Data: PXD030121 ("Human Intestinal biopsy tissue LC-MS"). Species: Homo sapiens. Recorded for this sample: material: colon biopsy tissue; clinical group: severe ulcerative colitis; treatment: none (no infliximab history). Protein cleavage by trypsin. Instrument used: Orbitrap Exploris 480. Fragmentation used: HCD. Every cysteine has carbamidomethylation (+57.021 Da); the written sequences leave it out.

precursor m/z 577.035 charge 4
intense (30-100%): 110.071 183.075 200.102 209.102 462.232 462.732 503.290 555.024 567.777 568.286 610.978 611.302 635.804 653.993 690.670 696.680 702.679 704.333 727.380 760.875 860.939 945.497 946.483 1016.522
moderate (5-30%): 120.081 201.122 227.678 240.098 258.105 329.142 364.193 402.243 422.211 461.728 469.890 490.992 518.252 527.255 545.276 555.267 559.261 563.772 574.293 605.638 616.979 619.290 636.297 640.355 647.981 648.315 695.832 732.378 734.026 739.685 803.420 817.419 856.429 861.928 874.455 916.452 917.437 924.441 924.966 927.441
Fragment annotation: y4 = 402.243, y5 = 503.290, y6 = 640.355, y7 = 727.380, y7^2 = 364.193, y8 = 856.429, y12^2 = 635.804, y13^2 = 704.333, y13^3 = 469.890, y14^2 = 760.875, y15^2 = 817.419, y15^3 = 545.276, y16^2 = 860.939, y16^3 = 574.293, y17^2 = 924.966, y17^3 = 616.979, y19^3 = 702.679, b2 = 200.102, b3 = 329.142, y13-NH3^2 = 695.832, y17-NH3^2 = 916.452, b2-NH3 = 183.075, Imm-H = 110.071
First choice: AQEQQSLIHTNQAESHTAVGR - 99%
Elemental formula: C94H153N33O35
Monoisotopic mass: 2304.1207 Da
Intensity explained: 39%
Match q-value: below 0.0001
Organism: Homo sapiens
Precursor neutral mass: 2304.111 Da